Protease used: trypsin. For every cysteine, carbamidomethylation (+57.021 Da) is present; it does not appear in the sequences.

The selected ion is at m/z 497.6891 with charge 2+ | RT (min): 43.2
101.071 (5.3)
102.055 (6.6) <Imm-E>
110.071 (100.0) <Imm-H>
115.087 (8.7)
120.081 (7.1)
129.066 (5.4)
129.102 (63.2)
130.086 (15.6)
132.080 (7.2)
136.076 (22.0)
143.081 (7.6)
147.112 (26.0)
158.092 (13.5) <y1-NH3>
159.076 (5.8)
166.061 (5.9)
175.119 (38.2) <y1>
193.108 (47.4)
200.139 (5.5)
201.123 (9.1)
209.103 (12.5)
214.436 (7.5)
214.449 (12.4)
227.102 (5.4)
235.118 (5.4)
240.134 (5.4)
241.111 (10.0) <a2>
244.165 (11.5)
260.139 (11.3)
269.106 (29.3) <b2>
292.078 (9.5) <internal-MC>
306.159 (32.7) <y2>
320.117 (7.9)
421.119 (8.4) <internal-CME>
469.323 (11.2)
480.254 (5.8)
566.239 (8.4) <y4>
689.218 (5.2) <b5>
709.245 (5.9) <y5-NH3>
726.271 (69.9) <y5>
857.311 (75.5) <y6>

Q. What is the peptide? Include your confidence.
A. HMCMEMR
Posterior probability: 0.99

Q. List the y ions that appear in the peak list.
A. y1, y2, y4, y5 and y6.